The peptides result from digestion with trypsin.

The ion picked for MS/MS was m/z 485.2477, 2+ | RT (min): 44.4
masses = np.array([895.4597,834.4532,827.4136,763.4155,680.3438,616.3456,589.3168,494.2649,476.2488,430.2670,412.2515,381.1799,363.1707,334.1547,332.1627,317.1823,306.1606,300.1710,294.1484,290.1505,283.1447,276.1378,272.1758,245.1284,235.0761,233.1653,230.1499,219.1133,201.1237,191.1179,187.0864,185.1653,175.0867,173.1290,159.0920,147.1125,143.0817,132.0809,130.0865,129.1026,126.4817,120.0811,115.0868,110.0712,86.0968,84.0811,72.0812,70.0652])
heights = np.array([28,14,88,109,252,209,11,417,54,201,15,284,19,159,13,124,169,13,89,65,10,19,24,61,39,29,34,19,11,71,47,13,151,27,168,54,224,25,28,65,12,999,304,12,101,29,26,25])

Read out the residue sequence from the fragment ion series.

The precursor m/z of 485.2477 at charge 2+ translates to a neutral mass of 968.481 Da.

In the y series, reading runs from the C-terminus and begins at water plus a proton (19.018):
y1 147.1125: +128.0947 = K
y2 294.1484: +147.0359 = M(+15.99)
y3 381.1799: +87.0315 = S
y4 494.2649: +113.0850 = L/I
y5 680.3438: +186.0789 = W
y6 827.4136: +147.0698 = F
Mass difference, last y ion to MH+: 142.07 = maybe A + A

b series, N-terminal residue first, counted from a proton (1.007):
b2 143.0817: +142.0744 = maybe A + A
b3 290.1505: +147.0688 = F
b5 589.3168: +299.1663 = a gap that could be L/I + W
Between the last b ion and the whole peptide (MH+ - H2O): 362.16 = an unassigned stretch

Sequence with mass gaps: <gap 142.0744>FWLSM[Oxidation]K. L stands for leucine or isoleucine, which have the same mass.

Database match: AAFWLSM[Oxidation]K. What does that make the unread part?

Gap 142.0744 -> AA (142.074)
Whole peptide: calculated 968.479 Da, measured 968.481.

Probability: 99%
Ion assignments: 84.0811 [imm(K-NH3)], 86.0968 [imm(L/I)], 115.0868 [a2], 120.0811 [imm(F)], 129.1026 [y1-H2O], 130.0865 [y1-NH3], 143.0817 [b2], 147.1125 [y1], 159.0920 [imm(W)], 173.1290 [LS-CO internal], 191.1179 [AF-CO internal], 201.1237 [LS internal], 219.1133 [AF internal], 230.1499 [y2-CH4SO], 235.0761 [SM[Oxidation] internal], 272.1758 [WL-CO internal], 276.1378 [y2-H2O], 290.1505 [b3], 294.1484 [y2], 300.1710 [WL internal], 306.1606 [FW-CO internal], 317.1823 [y3-CH4SO], 332.1627 [y5-NH3(2+)], 334.1547 [FW internal], 363.1707 [y3-H2O], 381.1799 [y3], 430.2670 [y4-CH4SO], 494.2649 [y4], 589.3168 [b5], 616.3456 [y5-CH4SO], 680.3438 [y5], 763.4155 [y6-CH4SO], 827.4136 [y6], 834.4532 [y7-CH4SO]